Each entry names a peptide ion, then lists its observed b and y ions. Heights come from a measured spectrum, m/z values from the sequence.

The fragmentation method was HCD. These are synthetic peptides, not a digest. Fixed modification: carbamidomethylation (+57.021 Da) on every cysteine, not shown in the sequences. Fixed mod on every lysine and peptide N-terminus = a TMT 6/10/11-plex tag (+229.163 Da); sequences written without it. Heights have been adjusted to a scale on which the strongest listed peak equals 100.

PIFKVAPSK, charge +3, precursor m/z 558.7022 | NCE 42
- 280.684 Th, 3 y3 2+
- 327.223 Th, 3 b1
- 376.276 Th, 34 y1
- 440.307 Th, 24 b2
- 463.308 Th, 17 y2
- 472.820 Th, 37 b4 2+
- 522.354 Th, 25 b5 2+
- 544.366 Th, 14 y6 2+
- 557.873 Th, 31 b6 2+
- 560.361 Th, 100 y3
- 587.375 Th, 16 b3
- 617.900 Th, 21 y7 2+
- 631.398 Th, 53 y4
- 649.915 Th, 2 b8 2+
- 730.466 Th, 23 y5
- 944.633 Th, 3 b4
- 1043.702 Th, 4 b5
- 1087.724 Th, 2 y6

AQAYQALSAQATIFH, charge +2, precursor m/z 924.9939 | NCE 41
- 156.077 Th, 100 y1
- 301.207 Th, 17 b1
- 303.145 Th, 29 y2
- 416.229 Th, 2 y3
- 429.266 Th, 27 b2
- 500.303 Th, 42 b3
- 663.366 Th, 27 b4
- 791.425 Th, 33 b5
- 862.462 Th, 34 b6
- 975.546 Th, 12 b7
- 1062.578 Th, 6 b8
- 1133.615 Th, 2 b9
- 1261.674 Th, 2 b10

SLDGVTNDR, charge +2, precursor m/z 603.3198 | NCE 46
- 175.119 Th, 100 y1
- 290.146 Th, 8 y2
- 317.202 Th, 32 b1
- 404.189 Th, 5 y3
- 430.286 Th, 12 b2
- 505.237 Th, 5 y4
- 545.313 Th, 52 b3
- 602.335 Th, 60 b4
- 604.305 Th, 2 y5
- 661.326 Th, 59 y6
- 701.403 Th, 15 b5
- 776.353 Th, 5 y7
- 802.451 Th, 3 b6
- 889.437 Th, 3 y8
- 916.494 Th, 1 b7

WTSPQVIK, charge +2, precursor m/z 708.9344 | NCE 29
- 376.276 Th, 86 y1
- 407.273 Th, 5 y5 2+
- 416.250 Th, 79 b1
- 489.360 Th, 39 y2
- 517.297 Th, 43 b2
- 588.428 Th, 19 y3
- 604.329 Th, 88 b3
- 716.487 Th, 5 y4
- 813.540 Th, 100 y5
- 829.441 Th, 16 b5
- 900.572 Th, 47 y6
- 928.509 Th, 31 b6
- 1001.619 Th, 67 y7
- 1041.593 Th, 34 b7

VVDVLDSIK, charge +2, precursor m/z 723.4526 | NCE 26
- 329.239 Th, 37 b1
- 376.276 Th, 32 y1
- 428.307 Th, 23 b2
- 489.360 Th, 7 y2
- 543.334 Th, 75 b3
- 576.392 Th, 100 y3
- 642.402 Th, 22 b4
- 691.419 Th, 23 y4
- 755.486 Th, 17 b5
- 804.503 Th, 23 y5
- 870.513 Th, 90 b6
- 903.571 Th, 61 y6
- 957.545 Th, 9 b7
- 1018.598 Th, 22 y7
- 1070.630 Th, 11 b8
- 1117.667 Th, 36 y8

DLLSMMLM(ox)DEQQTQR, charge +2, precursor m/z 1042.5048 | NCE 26
- 175.119 Th, 26 y1
- 303.178 Th, 11 y2
- 345.197 Th, 54 b1
- 404.225 Th, 15 y3
- 458.281 Th, 48 b2
- 532.284 Th, 11 y4
- 571.365 Th, 91 b3
- 658.397 Th, 39 b4
- 660.342 Th, 34 y5
- 789.385 Th, 100 y6
- 904.412 Th, 14 y7
- 920.478 Th, 36 b6
- 1051.447 Th, 19 y8
- 1164.531 Th, 14 y9
- 1180.598 Th, 12 b8
- 1295.625 Th, 34 b9
- 1424.667 Th, 5 b10
- 1426.612 Th, 8 y11
- 1513.644 Th, 13 y12
- 1626.728 Th, 4 y13

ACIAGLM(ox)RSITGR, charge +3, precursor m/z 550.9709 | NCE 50
- 175.119 Th, 62 y1
- 232.140 Th, 20 y2
- 301.207 Th, 41 b1
- 333.188 Th, 20 y3
- 345.206 Th, 8 y6 2+
- 446.272 Th, 17 y4
- 461.238 Th, 100 b2
- 533.304 Th, 35 y5
- 574.322 Th, 45 b3
- 645.359 Th, 30 b4
- 702.381 Th, 46 b5
- 815.465 Th, 9 b6